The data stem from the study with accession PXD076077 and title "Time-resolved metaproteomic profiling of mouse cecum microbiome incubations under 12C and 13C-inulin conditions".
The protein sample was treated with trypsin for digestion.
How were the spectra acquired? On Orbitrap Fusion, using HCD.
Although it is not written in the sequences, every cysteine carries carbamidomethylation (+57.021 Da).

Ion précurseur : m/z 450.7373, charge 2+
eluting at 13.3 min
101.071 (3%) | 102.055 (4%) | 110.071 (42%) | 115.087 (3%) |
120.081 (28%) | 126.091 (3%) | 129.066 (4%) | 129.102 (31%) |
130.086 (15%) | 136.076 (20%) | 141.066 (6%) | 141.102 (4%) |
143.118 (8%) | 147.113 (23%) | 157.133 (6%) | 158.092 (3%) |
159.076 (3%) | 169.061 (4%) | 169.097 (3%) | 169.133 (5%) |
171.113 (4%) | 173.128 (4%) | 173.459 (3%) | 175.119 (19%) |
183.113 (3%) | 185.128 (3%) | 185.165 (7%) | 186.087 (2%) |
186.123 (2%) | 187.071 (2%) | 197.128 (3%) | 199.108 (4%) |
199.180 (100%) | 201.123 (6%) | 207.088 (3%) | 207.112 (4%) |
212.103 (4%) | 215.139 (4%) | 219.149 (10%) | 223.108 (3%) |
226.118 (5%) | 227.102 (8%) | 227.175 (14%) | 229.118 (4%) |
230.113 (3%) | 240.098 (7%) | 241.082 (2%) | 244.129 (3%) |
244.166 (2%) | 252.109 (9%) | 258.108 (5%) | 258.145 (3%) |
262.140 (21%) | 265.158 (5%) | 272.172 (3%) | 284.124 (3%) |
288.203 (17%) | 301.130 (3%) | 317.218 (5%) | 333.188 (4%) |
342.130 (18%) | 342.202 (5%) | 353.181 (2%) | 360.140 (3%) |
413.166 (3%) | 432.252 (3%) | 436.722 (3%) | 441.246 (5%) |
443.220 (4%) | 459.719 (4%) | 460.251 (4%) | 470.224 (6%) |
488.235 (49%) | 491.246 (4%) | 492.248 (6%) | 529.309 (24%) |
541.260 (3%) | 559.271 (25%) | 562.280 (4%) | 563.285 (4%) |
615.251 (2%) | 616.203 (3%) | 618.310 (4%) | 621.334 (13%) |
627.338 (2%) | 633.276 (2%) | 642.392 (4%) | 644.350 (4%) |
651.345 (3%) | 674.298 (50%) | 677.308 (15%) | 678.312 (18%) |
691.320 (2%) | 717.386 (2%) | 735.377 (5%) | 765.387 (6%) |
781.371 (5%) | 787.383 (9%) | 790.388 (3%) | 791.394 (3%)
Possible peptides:
1) LIDAPEDK (firm)
PTMs: none; Molecular formula: C39H65N9O15; Calculated monoisotopic mass: 899.4600 Da; Intensity explained: 44%; Cleavages seen: 6 of 7
Ion assignments: 147.113 [y1]; 262.140 [y2]; 488.235 [y4]; 559.271 [y5]; 674.298 [y6]; 787.383 [y7]; 227.175 [b2]; 342.202 [b3]; 129.102 [y1-H2O]; 130.086 [y1-NH3]; 244.129 [y2-H2O]; 470.224 [y4-H2O]; 541.260 [y5-H2O]; 199.180 [a2]; 284.124 [internal DAP]; 342.130 [internal PED]; 413.166 [internal DAPE]; 102.055 [imm(E)]